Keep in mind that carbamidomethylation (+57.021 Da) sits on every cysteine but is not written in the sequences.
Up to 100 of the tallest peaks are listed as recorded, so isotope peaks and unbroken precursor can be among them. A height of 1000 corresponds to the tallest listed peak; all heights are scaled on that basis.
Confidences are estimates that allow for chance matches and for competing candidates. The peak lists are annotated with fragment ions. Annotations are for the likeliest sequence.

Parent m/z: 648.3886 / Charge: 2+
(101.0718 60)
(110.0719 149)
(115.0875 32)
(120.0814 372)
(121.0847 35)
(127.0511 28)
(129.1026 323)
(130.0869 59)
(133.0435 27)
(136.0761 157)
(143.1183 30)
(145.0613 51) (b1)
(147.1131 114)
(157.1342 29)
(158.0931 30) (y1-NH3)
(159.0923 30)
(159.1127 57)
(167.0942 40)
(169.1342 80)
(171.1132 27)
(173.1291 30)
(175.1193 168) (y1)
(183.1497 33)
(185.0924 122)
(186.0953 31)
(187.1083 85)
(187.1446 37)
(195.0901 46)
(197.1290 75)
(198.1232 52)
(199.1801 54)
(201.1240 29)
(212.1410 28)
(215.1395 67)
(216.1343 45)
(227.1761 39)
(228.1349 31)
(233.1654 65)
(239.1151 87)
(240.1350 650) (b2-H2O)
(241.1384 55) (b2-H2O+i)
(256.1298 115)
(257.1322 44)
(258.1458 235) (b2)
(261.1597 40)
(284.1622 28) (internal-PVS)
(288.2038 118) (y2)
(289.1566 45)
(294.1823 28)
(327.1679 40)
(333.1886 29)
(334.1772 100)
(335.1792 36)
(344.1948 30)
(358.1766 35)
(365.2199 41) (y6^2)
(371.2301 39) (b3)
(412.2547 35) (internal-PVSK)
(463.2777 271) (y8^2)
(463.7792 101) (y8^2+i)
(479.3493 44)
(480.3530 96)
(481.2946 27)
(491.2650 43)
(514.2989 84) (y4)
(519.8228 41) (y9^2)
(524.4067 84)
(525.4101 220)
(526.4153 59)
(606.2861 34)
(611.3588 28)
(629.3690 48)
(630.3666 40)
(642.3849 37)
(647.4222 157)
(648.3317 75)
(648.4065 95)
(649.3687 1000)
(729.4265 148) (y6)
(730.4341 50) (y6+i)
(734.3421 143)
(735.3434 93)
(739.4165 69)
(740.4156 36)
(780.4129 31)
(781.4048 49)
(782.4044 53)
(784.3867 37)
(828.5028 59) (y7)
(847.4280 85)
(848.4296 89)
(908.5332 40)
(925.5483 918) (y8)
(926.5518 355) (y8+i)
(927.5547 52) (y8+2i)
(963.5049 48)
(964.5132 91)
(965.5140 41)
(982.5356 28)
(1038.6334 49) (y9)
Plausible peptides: {"[+43.0058]-TLLPVSKPEIR": "near certain, 99%"}
Chemical formula: C58H102N16O17
Calculated mass: 1294.7609 Da
Precursor error: +1.4 ppm
Organism: Homo sapiens
Residues the ladder does not order: S6-K7, P8-E9

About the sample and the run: Sample source (organism): Homo sapiens. Enzyme: trypsin. Frag. method: HCD.